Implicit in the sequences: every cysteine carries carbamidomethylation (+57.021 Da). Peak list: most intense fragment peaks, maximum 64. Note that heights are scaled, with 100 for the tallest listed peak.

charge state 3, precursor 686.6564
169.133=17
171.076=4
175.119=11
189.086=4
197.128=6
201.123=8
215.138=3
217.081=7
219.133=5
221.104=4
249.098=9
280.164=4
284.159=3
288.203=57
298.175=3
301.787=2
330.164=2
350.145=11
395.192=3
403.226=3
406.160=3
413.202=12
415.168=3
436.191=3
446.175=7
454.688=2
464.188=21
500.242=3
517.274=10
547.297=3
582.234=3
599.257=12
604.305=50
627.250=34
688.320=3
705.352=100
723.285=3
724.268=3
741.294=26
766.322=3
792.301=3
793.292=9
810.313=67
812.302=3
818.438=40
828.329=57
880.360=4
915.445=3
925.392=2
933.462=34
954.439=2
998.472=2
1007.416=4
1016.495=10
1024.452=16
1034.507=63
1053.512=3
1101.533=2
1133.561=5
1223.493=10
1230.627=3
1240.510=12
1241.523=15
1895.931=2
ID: (pyro)-QHTNYNSPVTDLTSNDLR
How sure: 0.99
Alternatives: none close
PTMs: cyclisation to pyroglutamate on the N-terminus
Formula: C86H132N26O33
Theoretical neutral mass: 2056.9450 Da
Share of listed intensity explained: 93%
Bonds covered: 15 of 17
Protein match: lytic cellulose monooxygenase (C4-dehydrogenating) (SMACR_01515, A0A8S8Z9X5)
Residues: 39-56
Species: Sordaria macrospora
Neutral mass: 2056.947 Da
Peak annotations: 705.352 (y6+), 810.313 (b7-H2O+), 1034.507 (y9+), 288.203 (y2+), 828.329 (b7+), 604.305 (y5+), 818.438 (y7+), 933.462 (y8+), 627.250 (b5+), 741.294 (b6+), 464.188 (b4+), 169.133 (int PV-CO), 1024.452 (b9+), 1241.523 (b11+ M+1), 413.202 (int PVTD), 599.257 (a5+), 1240.510 (b11+), 175.119 (y1+), 350.145 (b3+), 1016.495 (y9-H2O+), 517.274 (y4+), 1223.493 (b11-NH3+), 249.098 (b2+), 201.123 (int VT), 446.175 (b4-H2O+), 217.081 (int TD), 197.128 (int PV), 221.104 (a2+), 280.164 (int PVT-H2O), 1007.416 (b9-NH3+), 189.086 (int TS), 171.076 (int TS-H2O), 1230.627 (y11+), 723.285 (b6-H2O+), 298.175 (int PVT), 436.191 (a4+), 724.268 (b6-NH3+), 688.320 (y6-NH3+), 915.445 (y8-H2O+), 215.138 (int LT), 284.159 (int SPV), 500.242 (y4-NH3+), 403.226 (y3+), 330.164 (int TDL)

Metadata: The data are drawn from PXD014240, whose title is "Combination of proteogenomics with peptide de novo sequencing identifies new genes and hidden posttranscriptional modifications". Taxonomy: Sordaria macrospora. Sample conditions: strain: R19027 (wild type); genotype: wild type; genome: PRJNA391581; material: mycelium; time: 7 days; medium: BMM liquid medium; method: trypsin digestion, pH 8. Enzyme used for proteolysis: trypsin.